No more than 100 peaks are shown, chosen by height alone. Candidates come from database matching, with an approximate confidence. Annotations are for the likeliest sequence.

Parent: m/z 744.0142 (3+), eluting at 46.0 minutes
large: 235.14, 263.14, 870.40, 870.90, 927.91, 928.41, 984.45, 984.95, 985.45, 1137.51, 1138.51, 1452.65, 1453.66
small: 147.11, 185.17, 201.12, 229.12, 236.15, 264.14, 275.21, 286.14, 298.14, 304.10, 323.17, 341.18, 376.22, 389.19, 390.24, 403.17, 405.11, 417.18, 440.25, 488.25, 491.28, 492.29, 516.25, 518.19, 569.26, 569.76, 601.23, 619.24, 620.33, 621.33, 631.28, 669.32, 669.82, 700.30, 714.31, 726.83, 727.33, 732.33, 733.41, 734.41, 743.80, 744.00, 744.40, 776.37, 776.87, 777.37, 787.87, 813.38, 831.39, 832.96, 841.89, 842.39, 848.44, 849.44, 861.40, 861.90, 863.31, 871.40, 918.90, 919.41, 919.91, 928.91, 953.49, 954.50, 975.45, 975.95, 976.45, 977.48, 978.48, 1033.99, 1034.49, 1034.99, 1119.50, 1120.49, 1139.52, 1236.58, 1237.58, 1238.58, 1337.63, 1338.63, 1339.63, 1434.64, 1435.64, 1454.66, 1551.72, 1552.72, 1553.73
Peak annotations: 147.11 -> y1; 275.21 -> y2; 390.24 -> y3; 491.28 -> y4; 620.33 -> y5; 733.41 -> y6; 848.44 -> y7; 977.48 -> y8; 1137.51 -> y9; 569.26 -> y9(2+); 1236.58 -> y10; 1337.63 -> y11; 669.32 -> y11(2+); 1452.65 -> y12; 726.83 -> y12(2+); 1551.72 -> y13; 776.37 -> y13(2+); 841.89 -> y14(2+); 870.40 -> y15(2+); 927.91 -> y16(2+); 984.45 -> y17(2+); 1033.99 -> y18(2+); 263.14 -> b2; 376.22 -> b3; 1119.50 -> y9-18; 1120.49 -> y9-17; 1434.64 -> y12-18; 861.40 -> y15-18(2+); 918.90 -> y16-18(2+); 975.45 -> y17-18(2+); 235.14 -> a2; 201.12 -> internal TV; 229.12 -> internal LD; 286.14 -> internal LDG; 304.10 -> internal DGM; 403.17 -> internal DGMV; 405.11 -> internal C(cam)ED; 417.18 -> internal LDGM; 518.19 -> internal C(cam)EDL; 236.15 -> a2 isotope; 264.14 -> b2 isotope; 492.29 -> y4 isotope; 569.76 -> y9(2+) isotope; 621.33 -> y5 isotope; 669.82 -> y11(2+) isotope; 727.33 -> y12(2+) isotope; 734.41 -> y6 isotope; 776.87 -> y13(2+) isotope; 777.37 -> y13(2+) 2nd isotope; 842.39 -> y14(2+) isotope; 849.44 -> y7 isotope; 861.90 -> y15-18(2+) isotope; 870.90 -> y15(2+) isotope; 871.40 -> y15(2+) 2nd isotope; 919.41 -> y16-18(2+) isotope; 919.91 -> y16-18(2+) 2nd isotope; 928.41 -> y16(2+) isotope; 928.91 -> y16(2+) 2nd isotope; 975.95 -> y17-18(2+) isotope; 976.45 -> y17-18(2+) 2nd isotope; 978.48 -> y8 isotope; 984.95 -> y17(2+) isotope; 985.45 -> y17(2+) 2nd isotope; 1034.49 -> y18(2+) isotope; 1034.99 -> y18(2+) 2nd isotope; 1138.51 -> y9 isotope; 1139.52 -> y9 2nd isotope; 1237.58 -> y10 isotope; 1238.58 -> y10 2nd isotope; 1338.63 -> y11 isotope; 1339.63 -> y11 2nd isotope; 1435.64 -> y12-18 isotope; 1453.66 -> y12 isotope; 1454.66 -> y12 2nd isotope; 1552.72 -> y13 isotope; 1553.73 -> y13 2nd isotope
Candidate sequences:
  YVLDGMVDTVC(cam)EDLETDKK (99%)
Formula: C94H152N22O36S2
Theoretical neutral mass: 2229.0181 Da
Matched intensity: 93%
Bond coverage: 18 of 18
Organism: Homo sapiens
Neutral mass: 2229.021 Da
Residues the ladder does not order: none

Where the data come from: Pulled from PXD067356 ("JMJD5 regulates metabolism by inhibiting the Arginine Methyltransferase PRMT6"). The study covers Homo sapiens and Mus musculus. Sample details: genotype: JMJD5 catalytically dead mutant. The peptides result from digestion with trypsin. Spectra from Orbitrap Fusion Lumos, fragmentation method HCD.